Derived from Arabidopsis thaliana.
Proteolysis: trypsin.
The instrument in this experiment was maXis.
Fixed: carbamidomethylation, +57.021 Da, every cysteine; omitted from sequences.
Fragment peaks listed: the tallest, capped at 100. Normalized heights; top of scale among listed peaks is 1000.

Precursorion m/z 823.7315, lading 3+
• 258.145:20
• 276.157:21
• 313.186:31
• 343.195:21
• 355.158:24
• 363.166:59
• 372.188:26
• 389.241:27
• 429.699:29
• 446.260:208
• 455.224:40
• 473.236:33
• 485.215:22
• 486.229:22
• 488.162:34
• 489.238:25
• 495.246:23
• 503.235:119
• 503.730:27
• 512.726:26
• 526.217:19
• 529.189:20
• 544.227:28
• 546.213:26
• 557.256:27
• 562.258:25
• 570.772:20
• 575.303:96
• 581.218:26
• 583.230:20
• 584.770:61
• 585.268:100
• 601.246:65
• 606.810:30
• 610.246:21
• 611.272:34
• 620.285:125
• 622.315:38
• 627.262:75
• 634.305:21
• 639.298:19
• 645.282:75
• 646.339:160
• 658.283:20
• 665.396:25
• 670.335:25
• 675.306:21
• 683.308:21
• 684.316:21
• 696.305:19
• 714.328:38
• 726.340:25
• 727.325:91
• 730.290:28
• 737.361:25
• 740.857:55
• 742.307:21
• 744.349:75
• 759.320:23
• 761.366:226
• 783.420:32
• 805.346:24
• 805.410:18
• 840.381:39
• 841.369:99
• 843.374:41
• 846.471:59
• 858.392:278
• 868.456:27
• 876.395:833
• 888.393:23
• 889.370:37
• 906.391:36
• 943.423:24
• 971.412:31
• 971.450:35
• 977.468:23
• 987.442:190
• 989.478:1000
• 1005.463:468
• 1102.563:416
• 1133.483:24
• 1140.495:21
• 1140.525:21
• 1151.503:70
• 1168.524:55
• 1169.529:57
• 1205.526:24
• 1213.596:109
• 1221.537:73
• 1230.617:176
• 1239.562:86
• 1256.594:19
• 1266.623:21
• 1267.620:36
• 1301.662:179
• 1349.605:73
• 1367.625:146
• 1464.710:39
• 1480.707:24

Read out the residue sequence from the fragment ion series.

The precursor, m/z 823.7315 with charge state 3+, has neutral mass 2468.173 Da.

y series | from C-terminus | start H2O + H+ (19.018):
y2 276.157: +257.139 = a gap that could be E + K, or R + T
y3 389.241: +113.084 = L/I
y4 446.260: +57.019 = G
y5 575.303: +129.043 = E
y6 646.339: +71.036 = A
y7 761.366: +115.027 = D
y8 876.395: +115.029 = D
y9 989.478: +113.083 = L/I
y10 1102.563: +113.085 = L/I
y11 1230.617: +128.054 = Q
y12 1301.662: +71.045 = A
y13 1464.710: +163.048 = Y
From the last y ion to the whole peptide (MH+): 1004.47 = an unread stretch

b series, reading in from the N-terminus, initial value a proton (1.007):
b ion 258.145: +257.138 = a gap that could be E + K, or R + T
b ion 372.188: +114.043 = N
b ion 473.236: +101.048 = T
b ion 645.282: +172.046 = a gap that could be D + G
b ion 744.349: +99.067 = V
b ion 858.392: +114.043 = N
b ion 1005.463: +147.071 = F
b ion 1168.524: +163.061 = Y
b ion 1239.562: +71.038 = A
b ion 1367.625: +128.063 = Q
b ion 1480.707: +113.082 = L/I

These steps get as far as [257.138 Da]NT[172.046 Da]VNFYAQLLDDAEGL[257.139 Da], leaving the gaps open. L stands for leucine or isoleucine, which have the same mass.

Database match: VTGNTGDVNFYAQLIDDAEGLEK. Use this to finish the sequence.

VTG weighs 257.138, for the gap of 257.138.
GD weighs 172.048, for the gap of 172.046.
EK weighs 257.138, for the gap of 257.139.
Peptide mass: 2468.171 Da (calculated).

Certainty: near certain, 99%
Peak annotations:
  989.478 y9
  876.395 y8
  1005.463 b10
  1102.563 y10
  858.392 b9
  761.366 y7
  446.260 y4
  987.442 b10-H2O
  1301.662 y12
  1230.617 y11
  646.339 y6
  1367.625 b13
  1213.596 y11-NH3
  841.369 b9-NH3
  575.303 y5
  727.325 b8-NH3
  1239.562 b12
  645.282 b7
  744.349 b8
  1349.605 b13-H2O
  1151.503 b11-NH3
  363.166 internal YAQ
  1169.529 b11 13C
  1168.524 b11
  455.224 b5-H2O
  1464.710 y13
  840.381 b9-H2O
  473.236 b5
  313.186 internal AQL
  606.810 y11-H2O++
  429.699 y8-H2O++
  389.241 y3
  372.188 b4
  726.340 b8-H2O
  355.158 b4-NH3
  1480.707 b14
  977.468 a10
  495.246 y9++
  276.157 y2
  1140.525 a11
  258.145 b3